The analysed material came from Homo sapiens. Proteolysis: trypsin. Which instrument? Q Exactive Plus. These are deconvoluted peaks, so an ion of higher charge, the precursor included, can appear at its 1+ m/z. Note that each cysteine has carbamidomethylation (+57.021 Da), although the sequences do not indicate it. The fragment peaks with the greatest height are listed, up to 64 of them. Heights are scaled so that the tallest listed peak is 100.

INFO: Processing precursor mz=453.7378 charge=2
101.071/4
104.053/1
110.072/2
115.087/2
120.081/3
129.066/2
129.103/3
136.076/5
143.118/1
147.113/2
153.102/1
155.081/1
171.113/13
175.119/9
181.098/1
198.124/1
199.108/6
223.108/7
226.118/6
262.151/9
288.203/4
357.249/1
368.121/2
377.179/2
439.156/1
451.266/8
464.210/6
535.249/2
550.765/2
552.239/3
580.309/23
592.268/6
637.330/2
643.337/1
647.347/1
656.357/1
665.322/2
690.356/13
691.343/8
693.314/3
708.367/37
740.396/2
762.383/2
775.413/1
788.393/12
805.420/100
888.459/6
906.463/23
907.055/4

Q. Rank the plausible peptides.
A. TPQEYLR
Reliability: 99%
Not ruled out: none

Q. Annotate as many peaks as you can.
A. 805.420 y6; 708.367 y5; 580.309 y4; 906.463 p; 690.356 y5-H2O; 171.113 a2; 788.393 y6-NH3; 175.119 y1; 691.343 y5-NH3; 451.266 y3; 199.108 b2; 226.118 PQ internal; 136.076 imm. Y; 101.071 imm. Q; 288.203 y2; 198.124 PQ-CO internal; 181.098 b2-H2O

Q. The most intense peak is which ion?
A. Ion: y6. m/z: 805.420. Corresponds to the last 6 residues (PQEYLR), charge 1+.

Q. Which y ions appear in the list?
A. y1, y2, y3, y4, y5 and y6.

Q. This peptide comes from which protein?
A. Gem-associated protein 2 (GEMIN2, O14893), residues 48 to 54.

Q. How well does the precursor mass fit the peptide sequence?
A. The m/z should be 453.7376 in theory, so the error is +0.4 ppm.